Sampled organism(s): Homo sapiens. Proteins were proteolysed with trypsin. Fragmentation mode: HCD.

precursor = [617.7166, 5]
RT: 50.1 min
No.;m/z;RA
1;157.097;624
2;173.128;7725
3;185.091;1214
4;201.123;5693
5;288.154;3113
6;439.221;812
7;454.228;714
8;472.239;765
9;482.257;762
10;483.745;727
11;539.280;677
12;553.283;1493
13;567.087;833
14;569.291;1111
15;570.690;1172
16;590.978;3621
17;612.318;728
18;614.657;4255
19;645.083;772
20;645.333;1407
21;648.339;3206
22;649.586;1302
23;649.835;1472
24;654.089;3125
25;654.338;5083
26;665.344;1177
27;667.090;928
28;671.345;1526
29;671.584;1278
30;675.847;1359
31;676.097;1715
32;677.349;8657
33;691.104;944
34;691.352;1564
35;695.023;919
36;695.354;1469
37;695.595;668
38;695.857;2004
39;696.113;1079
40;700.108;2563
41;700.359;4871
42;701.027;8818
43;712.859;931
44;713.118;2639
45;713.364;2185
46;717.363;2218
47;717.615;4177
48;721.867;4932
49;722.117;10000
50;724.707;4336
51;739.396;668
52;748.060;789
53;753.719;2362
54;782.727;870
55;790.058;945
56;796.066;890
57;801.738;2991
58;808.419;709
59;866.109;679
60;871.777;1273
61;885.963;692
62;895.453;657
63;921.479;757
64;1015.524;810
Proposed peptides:
* SLSPSPLGSSAASTALERPSFLSQTGHGVSR (confidence 99%)
Mods: none
Chemical formula: C131H214N40O46
Theoretical neutral mass: 3083.5636 Da
Explained intensity: 51%
Bonds covered: 16 of 30
Protein: F-BAR domain only protein 1 (FCHO1, O14526)
Protein positions: 583-613
Protein's organism: Homo sapiens
Precursor neutral mass: 3083.547 Da
Interpreted peaks:
y20+++	701.027
y19+++	677.349
a2+	173.128
b2+	201.123
y21+++	724.707
y17+++	614.657
y16+++	590.978
y18+++	648.339
b3+	288.154
y24+++	801.738
y22+++	753.719
y7+	713.364
y15+++	553.283
y7-H2O+	695.354
y26+++	871.777
SP internal	185.091
b6+	569.291
y23+++	782.727
y19++	1015.524
b5+	472.239
y17++	921.479
y6+	612.318
b5-H2O+	454.228
b9-H2O+	808.419
y16++	885.963
PSPLGS internal	539.280
b8+	739.396
b10-H2O+	895.453
GV internal	157.097